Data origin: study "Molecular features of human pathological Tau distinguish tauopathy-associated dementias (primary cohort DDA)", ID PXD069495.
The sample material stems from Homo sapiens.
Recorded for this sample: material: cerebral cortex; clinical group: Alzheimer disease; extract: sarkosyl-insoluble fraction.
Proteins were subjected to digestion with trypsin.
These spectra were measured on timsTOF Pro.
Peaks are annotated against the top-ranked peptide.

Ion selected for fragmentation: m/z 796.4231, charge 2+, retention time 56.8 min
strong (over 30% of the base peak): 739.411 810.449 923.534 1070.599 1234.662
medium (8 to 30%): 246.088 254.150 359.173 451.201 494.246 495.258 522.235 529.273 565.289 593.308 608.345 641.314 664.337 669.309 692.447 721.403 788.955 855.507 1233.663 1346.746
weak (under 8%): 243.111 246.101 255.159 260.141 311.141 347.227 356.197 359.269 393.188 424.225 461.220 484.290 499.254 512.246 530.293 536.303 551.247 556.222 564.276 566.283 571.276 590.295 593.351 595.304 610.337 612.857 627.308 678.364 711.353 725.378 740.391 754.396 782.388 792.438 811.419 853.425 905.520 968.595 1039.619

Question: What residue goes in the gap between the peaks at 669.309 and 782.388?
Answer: It works out to 113.079, which fits leucine or isoleucine (L/I) (residue mass 113.084).

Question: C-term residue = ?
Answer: Lysine [K].

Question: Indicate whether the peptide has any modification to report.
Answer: Yes, report propionamide on C2.

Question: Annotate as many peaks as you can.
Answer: 347.227: y3 +SLK, 484.290: y4 +H, 739.411: y7 +PTG, 810.449: y8 +A, 923.534: y9 +I, 1070.599: y10 +F, 1233.663: y11 +Y, 1346.746: y12 +L, 246.088: b2 +AC[+71.0371], 359.173: b3 +L, 522.235: b4 +Y, 669.309: b5 +F, 782.388: b6 +I, 853.425: b7 +A, 721.403: y7-H2O, 792.438: y8-H2O, 905.520: y9-H2O, 494.246: a4, 641.314: a5, 754.396: a6, 311.141: internal YF, 393.188: internal PTGH, 424.225: internal LYF, 451.201: internal C[+71.0371]LY, 495.258: internal YFIA, 593.308: internal PTGHSL, 1234.662: y11 M+1

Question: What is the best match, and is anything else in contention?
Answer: AC[+71.0371]LYFIAPTGHSLK
ID confidence: confident, 99%

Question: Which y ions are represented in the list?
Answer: y3, y4, y7, y8, y9, y10, y11 and y12.

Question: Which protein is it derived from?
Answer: Septin-11 (SEPTIN11, Q9NVA2), residues 149 to 162.

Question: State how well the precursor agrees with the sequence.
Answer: Theoretical m/z 796.4187; mass error +5.5 ppm.

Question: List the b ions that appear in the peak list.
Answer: b2, b3, b4, b5, b6 and b7.